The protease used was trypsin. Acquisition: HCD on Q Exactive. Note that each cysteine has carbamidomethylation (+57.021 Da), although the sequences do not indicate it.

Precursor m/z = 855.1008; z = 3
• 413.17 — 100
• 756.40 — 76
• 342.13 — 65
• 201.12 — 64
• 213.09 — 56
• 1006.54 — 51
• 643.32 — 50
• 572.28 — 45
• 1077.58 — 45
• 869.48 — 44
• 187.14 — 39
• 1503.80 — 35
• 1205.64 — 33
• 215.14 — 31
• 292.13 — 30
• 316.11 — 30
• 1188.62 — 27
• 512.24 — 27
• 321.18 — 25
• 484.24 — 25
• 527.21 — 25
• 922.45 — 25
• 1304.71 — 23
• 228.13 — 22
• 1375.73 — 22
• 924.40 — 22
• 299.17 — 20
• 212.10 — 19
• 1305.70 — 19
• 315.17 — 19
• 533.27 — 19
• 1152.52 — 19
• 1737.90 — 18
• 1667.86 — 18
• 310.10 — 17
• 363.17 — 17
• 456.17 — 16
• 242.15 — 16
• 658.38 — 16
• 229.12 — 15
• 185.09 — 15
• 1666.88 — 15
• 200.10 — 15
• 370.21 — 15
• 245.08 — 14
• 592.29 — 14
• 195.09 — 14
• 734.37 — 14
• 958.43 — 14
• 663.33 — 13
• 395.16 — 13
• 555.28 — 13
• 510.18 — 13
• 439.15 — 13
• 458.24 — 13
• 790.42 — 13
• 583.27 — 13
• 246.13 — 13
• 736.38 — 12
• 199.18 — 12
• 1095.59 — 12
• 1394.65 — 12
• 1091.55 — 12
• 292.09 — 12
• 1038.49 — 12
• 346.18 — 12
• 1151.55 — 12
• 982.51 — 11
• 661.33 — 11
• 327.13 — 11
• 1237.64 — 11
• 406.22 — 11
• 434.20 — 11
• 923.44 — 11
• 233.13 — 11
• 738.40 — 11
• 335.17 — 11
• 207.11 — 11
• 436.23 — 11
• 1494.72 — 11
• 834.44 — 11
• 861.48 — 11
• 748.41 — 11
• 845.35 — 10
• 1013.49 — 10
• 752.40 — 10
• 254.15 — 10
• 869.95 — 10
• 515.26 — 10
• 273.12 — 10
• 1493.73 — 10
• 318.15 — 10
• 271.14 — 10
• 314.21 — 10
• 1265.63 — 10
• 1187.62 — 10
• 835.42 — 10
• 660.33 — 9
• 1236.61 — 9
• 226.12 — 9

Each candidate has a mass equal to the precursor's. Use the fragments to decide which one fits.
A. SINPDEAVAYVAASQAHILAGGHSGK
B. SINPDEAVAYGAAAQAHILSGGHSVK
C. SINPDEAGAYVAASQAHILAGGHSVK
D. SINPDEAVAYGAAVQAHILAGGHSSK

D, sequence SINPDEAVAYGAAVQAHILAGGHSSK. Matched b and y ions by option: 6 for A, 8 for B, 4 for C and 18 for D.

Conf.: confident
Peak assignments:
200.10: internal GAA
201.12: b2
242.15: internal AVA
292.13: internal AYG
299.17: internal AVQ
315.17: b3
316.11: internal DEA
321.18: y3
327.13: internal NPD
342.13: internal PDE
363.17: internal AYGA
370.21: internal AAVQ
413.17: internal PDEA
436.23: internal VQAH
456.17: internal NPDE
458.24: y4
512.24: internal PDEAV
515.26: y5
572.28: y6
583.27: internal PDEAVA
643.32: y7
738.40: y8-H2O
752.40: y16++
756.40: y8
869.48: y9
1006.54: y10
1077.58: y11
1187.62: y12-H2O
1188.62: y12-NH3
1205.64: y12
1304.71: y13
1375.73: y14
1503.80: y16
1666.88: y17
1737.90: y18